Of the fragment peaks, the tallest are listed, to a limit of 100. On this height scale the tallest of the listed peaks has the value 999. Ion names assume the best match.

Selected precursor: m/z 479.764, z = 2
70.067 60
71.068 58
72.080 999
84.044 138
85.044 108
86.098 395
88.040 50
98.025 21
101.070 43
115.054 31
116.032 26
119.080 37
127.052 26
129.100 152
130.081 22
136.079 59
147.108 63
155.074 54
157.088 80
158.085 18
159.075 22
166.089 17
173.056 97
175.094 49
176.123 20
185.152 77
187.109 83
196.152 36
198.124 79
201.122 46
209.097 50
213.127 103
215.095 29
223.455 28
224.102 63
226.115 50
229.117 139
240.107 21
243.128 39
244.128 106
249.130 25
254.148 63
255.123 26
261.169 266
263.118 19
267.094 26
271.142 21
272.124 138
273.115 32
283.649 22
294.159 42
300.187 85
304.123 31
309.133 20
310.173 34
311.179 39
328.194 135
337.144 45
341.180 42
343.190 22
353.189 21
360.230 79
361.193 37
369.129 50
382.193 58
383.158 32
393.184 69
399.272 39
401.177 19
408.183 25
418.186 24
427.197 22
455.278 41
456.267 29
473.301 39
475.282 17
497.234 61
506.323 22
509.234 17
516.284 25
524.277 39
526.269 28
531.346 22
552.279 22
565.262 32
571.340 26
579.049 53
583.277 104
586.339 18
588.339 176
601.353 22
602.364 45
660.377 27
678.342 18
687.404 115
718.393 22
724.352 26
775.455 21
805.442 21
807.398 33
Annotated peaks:
- 72.080: imm(V)
- 86.098: imm(L/I)
- 588.339: y5
- 129.100: y1-18
- 272.124: b3
- 687.404: y6
- 244.128: a3
- 173.056: b2
- 360.230: y3
- 147.108: y1
- 88.040: a1
- 473.301: y4
- 456.267: y4-17
- 343.190: y3-17
- 353.189: b4-18
Leading candidate: DGVVDLVNK
Conf.: secure
Lower-ranked matches: none close
Calculated mass: 957.5131 Da
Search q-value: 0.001
Organism: Apis mellifera
Neutral mass: 957.513 Da
Termini: one end was not made by the enzyme

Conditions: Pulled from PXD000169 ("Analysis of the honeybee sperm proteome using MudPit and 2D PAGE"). Species of origin: Apis mellifera. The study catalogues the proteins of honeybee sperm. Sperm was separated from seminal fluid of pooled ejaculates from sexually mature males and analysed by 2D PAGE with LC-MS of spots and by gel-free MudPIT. Experimental condition: material: sperm; time: adult male, 2-3 weeks after emergence; method: MudPIT, strong cation exchange then C18, Agilent QTOF. The peptides come from proteins digested with trypsin.